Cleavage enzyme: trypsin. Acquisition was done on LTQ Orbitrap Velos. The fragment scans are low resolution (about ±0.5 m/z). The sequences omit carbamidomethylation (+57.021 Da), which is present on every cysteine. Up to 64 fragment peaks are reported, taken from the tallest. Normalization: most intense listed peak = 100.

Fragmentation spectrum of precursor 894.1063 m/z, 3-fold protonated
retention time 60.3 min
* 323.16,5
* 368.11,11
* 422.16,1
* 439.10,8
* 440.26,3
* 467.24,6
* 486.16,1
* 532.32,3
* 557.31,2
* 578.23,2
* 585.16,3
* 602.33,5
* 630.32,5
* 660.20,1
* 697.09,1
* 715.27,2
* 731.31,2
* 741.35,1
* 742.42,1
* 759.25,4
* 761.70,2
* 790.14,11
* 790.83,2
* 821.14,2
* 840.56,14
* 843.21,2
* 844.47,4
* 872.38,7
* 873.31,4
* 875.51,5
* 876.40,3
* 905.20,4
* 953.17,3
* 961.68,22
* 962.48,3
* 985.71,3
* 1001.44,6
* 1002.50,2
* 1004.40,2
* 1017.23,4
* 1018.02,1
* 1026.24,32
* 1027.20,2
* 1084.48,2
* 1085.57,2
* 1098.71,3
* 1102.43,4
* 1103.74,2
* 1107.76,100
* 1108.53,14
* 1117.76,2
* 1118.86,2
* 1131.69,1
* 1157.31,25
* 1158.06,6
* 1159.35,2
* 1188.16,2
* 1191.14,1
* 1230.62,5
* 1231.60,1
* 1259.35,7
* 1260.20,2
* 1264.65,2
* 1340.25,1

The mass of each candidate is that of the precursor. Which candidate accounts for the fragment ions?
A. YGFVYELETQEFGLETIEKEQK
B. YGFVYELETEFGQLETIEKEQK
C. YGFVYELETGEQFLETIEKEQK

Answer: C (YGFVYELETGEQFLETIEKEQK). b and y ions matched to peaks: 20 for A, 21 for B and 24 for C.

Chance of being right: 99%
Labelled peaks:
368.11: b3
467.24: b4
532.32: y4
630.32: b5
759.25: b6
790.14: y13^2+
840.56: y14^2+
872.38: b7
873.31: b7 13C
875.51: y7
876.40: y7 13C
905.20: y15^2+
961.68: y16^2+
1001.44: b8
1002.50: b8 13C
1026.24: y17^2+
1102.43: b9
1107.76: y18^2+
1157.31: y19^2+
1230.62: y20^2+